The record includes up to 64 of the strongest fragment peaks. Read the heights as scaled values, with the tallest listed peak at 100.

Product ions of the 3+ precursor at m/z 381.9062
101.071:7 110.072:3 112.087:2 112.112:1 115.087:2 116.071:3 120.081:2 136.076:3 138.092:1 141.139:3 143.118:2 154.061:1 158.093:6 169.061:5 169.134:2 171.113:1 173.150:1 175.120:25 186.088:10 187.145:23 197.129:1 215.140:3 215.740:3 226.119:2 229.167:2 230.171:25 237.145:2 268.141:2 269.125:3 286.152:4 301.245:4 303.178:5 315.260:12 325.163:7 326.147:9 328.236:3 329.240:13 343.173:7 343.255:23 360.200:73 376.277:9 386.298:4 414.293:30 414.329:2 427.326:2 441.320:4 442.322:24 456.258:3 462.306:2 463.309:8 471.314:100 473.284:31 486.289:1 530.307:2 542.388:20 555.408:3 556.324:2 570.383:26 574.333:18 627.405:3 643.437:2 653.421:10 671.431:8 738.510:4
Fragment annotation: 471.314: b3; 360.200: y3; 473.284: y4; 414.293: b2; 570.383: b4; 230.171: whole tag; 175.120: y1; 187.145: internal-TL-CO; 343.255: b1; 542.388: a4; 574.333: y5; 315.260: a1; 186.088: internal-GQ; 653.421: b5-H2O; 671.431: b5; 101.071: imm Q; 343.173: y3-NH3; 158.093: y1-NH3; 303.178: y2; 286.152: y2-NH3; 386.298: a2; 215.140: internal-TL; 456.258: y4-NH3; 112.087: imm R-NH3; 143.118: internal-LG-CO; 237.145: y4 2+; 556.324: y5-H2O; 643.437: a5; 171.113: internal-LG; 197.129: internal-TL-H2O
Leading candidate: (+229.16)-LAGVTLGQR
Certainty: high
Other candidates: none close
Formula: C47[13C]4H91N14[15N]O14
Calculated mass: 1142.6974 Da
Error: -0.6 ppm
Bond coverage: 8 of 8
Protein match: DNA (cytosine-5)-methyltransferase 1 (DNMT1, P26358)
Observed mass: 1142.697 Da
Residues whose order the peaks leave open: none

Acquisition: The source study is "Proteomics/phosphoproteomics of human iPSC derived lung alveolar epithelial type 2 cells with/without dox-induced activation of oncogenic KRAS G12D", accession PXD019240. Sample organism: Homo sapiens. Proteins were digested with trypsin. Instrument | Q Exactive HF-X. Note that fragments of known charge are reported as if singly charged.